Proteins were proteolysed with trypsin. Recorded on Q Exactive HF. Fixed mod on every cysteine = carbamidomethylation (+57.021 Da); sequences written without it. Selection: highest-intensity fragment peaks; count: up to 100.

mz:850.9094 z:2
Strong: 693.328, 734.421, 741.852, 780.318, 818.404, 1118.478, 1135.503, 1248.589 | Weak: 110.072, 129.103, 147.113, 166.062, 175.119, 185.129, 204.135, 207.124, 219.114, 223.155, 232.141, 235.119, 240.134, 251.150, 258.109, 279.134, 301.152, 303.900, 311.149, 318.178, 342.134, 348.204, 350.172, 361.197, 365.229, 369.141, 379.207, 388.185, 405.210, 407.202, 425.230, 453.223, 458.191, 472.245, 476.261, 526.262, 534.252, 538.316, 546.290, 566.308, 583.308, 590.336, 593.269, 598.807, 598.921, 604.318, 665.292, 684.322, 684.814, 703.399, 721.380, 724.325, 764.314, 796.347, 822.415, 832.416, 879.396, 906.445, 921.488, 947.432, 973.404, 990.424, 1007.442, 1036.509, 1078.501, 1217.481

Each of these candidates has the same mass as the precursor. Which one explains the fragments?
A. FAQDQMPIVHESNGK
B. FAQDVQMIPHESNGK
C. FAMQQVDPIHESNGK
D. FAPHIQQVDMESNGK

Option: D; peptide: FAPHIQQVDMESNGK. Count the b and y ions that match: 7 for A, 7 for B, 7 for C and 19 for D.

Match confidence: 99%
Ions assigned:
immonium H 110.072
y1-H2O 129.103
y1 147.113
y2 204.135
int(PH-CO) 207.124
b2 219.114
int(HI-CO) 223.155
int(PH) 235.119
int(HI) 251.150
y3-NH3 301.152
y3 318.178
int(PHI) 348.204
int(HIQ) 379.207
y4-NH3 388.185
y4 405.210
a4 425.230
b4 453.223
int(PHIQ) 476.261
y5 534.252
a5 538.316
b5 566.308
int(PHIQQ) 604.318
y6 665.292
y12-H2O++ 684.322
y12-NH3++ 684.814
y12++ 693.328
y13++ 741.852
y7 780.318
b7 822.415
y8 879.396
b8 921.488
y9-NH3 990.424
y9 1007.442
b9 1036.509
y10-NH3 1118.478
y10 1135.503
y11 1248.589